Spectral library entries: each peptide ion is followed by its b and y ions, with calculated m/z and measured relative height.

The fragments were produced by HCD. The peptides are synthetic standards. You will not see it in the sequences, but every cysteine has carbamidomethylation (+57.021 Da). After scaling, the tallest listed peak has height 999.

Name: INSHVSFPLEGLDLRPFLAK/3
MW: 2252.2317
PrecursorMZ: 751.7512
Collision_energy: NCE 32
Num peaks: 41
147.113 450 y(1)+
218.150 290 y(2)+
228.134 140 b(2)+
315.166 50 b(3)+
331.234 70 y(3)+
422.774 380 y(7)++
441.727 140 b(8)++
452.225 440 b(4)+
536.829 40 y(9)++
551.294 400 b(5)+
565.340 180 y(10)++
575.355 150 y(5)+
591.301 30 b(11)++
629.861 80 y(11)++
638.326 150 b(6)+
686.403 30 y(12)++
731.456 100 y(6)+
734.930 999 y(13)++
785.394 450 b(7)+
808.464 230 y(14)++
839.949 40 b(15)++
844.540 390 y(7)+
851.980 410 y(15)++
882.447 40 b(8)+
901.514 210 y(16)++
959.567 320 y(8)+
962.010 60 b(17)++
970.044 80 y(17)++
995.531 80 b(9)+
1013.560 60 y(18)++
1018.552 80 b(18)++
1054.070 80 b(19)++
1072.651 90 y(9)+
1124.573 70 b(10)+
1129.673 430 y(10)+
1181.595 40 b(11)+
1258.715 310 y(11)+
1371.799 120 y(12)+
1409.706 60 b(13)+
1468.852 230 y(13)+
1702.953 40 y(15)+

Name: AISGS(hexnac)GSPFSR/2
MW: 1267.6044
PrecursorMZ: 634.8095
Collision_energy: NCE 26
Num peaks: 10
175.119 50 y(1)+
185.128 999 b(2)+
262.151 40 y(2)+
272.160 280 b(3)+
329.182 40 b(4)+
506.272 450 y(4)+
593.304 150 y(5)+
650.326 370 y(6)+
997.458 50 y(8)+
1084.491 519 y(9)+

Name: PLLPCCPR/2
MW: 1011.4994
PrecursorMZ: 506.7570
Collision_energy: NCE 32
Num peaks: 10
211.144 569 b(2)+
272.172 20 y(2)+
324.228 80 b(3)+
345.147 140 y(5)++
401.689 40 y(6)++
432.202 10 y(3)+
592.233 40 y(4)+
689.286 999 y(5)+
802.370 310 y(6)+
915.454 110 y(7)+

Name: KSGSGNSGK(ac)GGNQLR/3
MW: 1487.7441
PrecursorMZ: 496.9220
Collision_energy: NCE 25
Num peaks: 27
175.119 50 y(1)+
265.656 20 y(4)++
288.203 50 y(2)+
294.167 20 y(5)++
309.646 20 b(7)++
322.677 100 y(6)++
360.188 10 b(4)+
407.730 140 y(7)++
416.262 60 y(3)+
417.209 10 b(5)+
423.209 90 b(9)++
436.241 40 y(8)++
451.720 40 b(10)++
479.757 40 y(9)++
530.305 70 y(4)+
531.252 50 b(6)+
537.252 10 b(12)++
587.326 180 y(5)+
601.281 30 b(13)++
618.284 50 b(7)+
644.347 999 y(6)+
675.306 170 b(8)+
680.832 10 y(14)++
814.453 80 y(7)+
845.411 80 b(9)+
871.474 30 y(8)+
902.433 20 b(10)+

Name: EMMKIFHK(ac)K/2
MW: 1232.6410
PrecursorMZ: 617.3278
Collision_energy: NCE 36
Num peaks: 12
147.113 350 y(1)+
261.090 350 b(2)+
317.218 999 y(2)+
421.766 170 y(6)++
454.277 460 y(3)+
487.286 70 y(7)++
601.346 509 y(4)+
633.310 70 b(5)+
714.430 539 y(5)+
842.525 320 y(6)+
917.437 180 b(7)+
973.565 260 y(7)+

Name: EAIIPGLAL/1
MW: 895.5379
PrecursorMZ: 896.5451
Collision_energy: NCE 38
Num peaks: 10
132.102 30 y(1)+
201.087 999 b(2)+
203.139 160 y(2)+
314.171 430 b(3)+
316.223 40 y(3)+
373.245 30 y(4)+
427.255 10 b(4)+
470.297 480 y(5)+
581.329 20 b(6)+
583.381 30 y(6)+

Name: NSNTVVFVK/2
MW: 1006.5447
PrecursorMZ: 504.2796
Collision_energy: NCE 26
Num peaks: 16
147.113 320 y(1)+
202.082 699 b(2)+
246.181 180 y(2)+
316.125 80 b(3)+
393.250 450 y(3)+
403.742 20 y(7)++
417.173 100 b(4)+
447.258 60 y(8)++
492.318 579 y(4)+
516.241 30 b(5)+
591.386 440 y(5)+
615.310 30 b(6)+
692.434 659 y(6)+
762.378 10 b(7)+
806.477 999 y(7)+
893.509 310 y(8)+